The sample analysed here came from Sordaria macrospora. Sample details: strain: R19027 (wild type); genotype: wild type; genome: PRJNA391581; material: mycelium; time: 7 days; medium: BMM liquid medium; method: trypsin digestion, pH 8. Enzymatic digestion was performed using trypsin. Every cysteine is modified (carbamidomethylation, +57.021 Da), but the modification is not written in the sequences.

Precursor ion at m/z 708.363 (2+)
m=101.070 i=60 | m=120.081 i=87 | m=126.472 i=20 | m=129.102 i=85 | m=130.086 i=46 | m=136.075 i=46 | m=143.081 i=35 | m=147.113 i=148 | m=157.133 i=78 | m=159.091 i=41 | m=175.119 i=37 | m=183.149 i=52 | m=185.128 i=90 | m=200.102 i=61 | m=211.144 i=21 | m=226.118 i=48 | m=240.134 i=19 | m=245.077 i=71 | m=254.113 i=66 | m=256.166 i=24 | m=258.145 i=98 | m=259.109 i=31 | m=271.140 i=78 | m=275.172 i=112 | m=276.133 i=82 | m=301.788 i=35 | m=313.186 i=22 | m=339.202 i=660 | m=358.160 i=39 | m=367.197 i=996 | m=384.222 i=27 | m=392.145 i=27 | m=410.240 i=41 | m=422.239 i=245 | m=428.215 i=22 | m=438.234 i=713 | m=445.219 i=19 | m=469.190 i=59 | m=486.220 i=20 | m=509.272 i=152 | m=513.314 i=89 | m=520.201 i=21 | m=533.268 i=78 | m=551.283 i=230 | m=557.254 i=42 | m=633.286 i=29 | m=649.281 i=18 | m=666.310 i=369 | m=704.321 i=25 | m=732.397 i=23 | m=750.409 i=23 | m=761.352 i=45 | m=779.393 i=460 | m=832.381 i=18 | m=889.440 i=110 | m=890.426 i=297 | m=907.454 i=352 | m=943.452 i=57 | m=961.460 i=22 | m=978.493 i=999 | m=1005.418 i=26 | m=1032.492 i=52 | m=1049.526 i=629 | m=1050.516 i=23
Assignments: 147.11 (y1+) | 275.17 (y2+) | 422.24 (y3+) | 551.28 (y4+) | 666.31 (y5+) | 779.39 (y6+) | 907.45 (y7+) | 978.49 (y8+) | 1049.53 (y9+) | 254.11 (b3+) | 367.20 (b4+) | 438.23 (b5+) | 509.27 (b6+) | 750.41 (b8+) | 129.10 (y1-H2O+) | 130.09 (y1-NH3+) | 258.15 (y2-NH3+) | 533.27 (y4-H2O+) | 649.28 (y5-NH3+) | 889.44 (y7-H2O+) | 890.43 (y7-NH3+) | 445.22 (y7-H2O++) | 961.46 (y8-NH3+) | 1032.49 (y9-NH3+) | 732.40 (b8-H2O+) | 226.12 (a3+) | 339.20 (a4+) | 410.24 (a5+) | 143.08 (internal AA) | 157.13 (internal AL-CO) | 185.13 (internal AL) | 200.10 (internal AQ) | 245.08 (internal DE) | 256.17 (internal AAL) | 271.14 (internal AAQ) | 276.13 (internal FQ) | 313.19 (internal AQI) | 358.16 (internal IDE) | 384.22 (internal LAAQ) | 392.15 (internal DEF) | 428.22 (internal AQID) | 486.22 (internal QIDE) | 520.20 (internal DEFQ) | 101.07 (immonium Q) | 120.08 (immonium F)
Best candidate: (-17.03)-QAALAAQIDEFQK
Match confidence: confident, 99%
Modified residues: cyclisation to pyroglutamate on the N-terminus; Theoretical neutral mass: 1414.7092 Da; Intensity explained: 92%; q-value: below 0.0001; Residues whose order the peaks leave open: Q1-A3